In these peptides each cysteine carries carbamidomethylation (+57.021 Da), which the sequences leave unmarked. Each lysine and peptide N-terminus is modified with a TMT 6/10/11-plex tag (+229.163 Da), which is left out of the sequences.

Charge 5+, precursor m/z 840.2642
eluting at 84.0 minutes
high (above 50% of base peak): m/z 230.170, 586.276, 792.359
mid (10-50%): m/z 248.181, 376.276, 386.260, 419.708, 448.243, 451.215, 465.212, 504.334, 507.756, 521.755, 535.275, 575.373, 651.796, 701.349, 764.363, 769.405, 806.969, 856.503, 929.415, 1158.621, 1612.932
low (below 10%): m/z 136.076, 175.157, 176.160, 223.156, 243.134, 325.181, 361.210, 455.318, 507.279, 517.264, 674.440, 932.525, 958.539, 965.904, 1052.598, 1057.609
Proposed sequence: MSSPCHIEMILTEKEQIVPKPEEEVAQK, near certain, 99%
Formula: C173[13C]16H314N40[15N]4O55S3; Bond coverage: 16 of 27; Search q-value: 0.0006
Matched peaks:
intact tag: 230.170
IE internal: 243.134
b1: 361.210
y1: 376.276
b2: 448.243
PK internal: 455.318
b6^2+: 465.212
y2: 504.334
a3: 507.279
b3-18: 517.264
b7^2+: 521.755
b3: 535.275
y3: 575.373
b8^2+: 586.276
b9^2+: 651.796
y4: 674.440
a5: 764.363
b5: 792.359
y10^2+: 806.969
y11^2+: 856.503
b6: 929.415
y6: 932.525
y19^3+: 965.904
y21^3+: 1052.598
y8: 1158.621
y10: 1612.932

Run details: Taxonomy: Mus musculus. Experimental condition: material: liver. The sample was digested using trypsin. Instrument used: Q Exactive HF.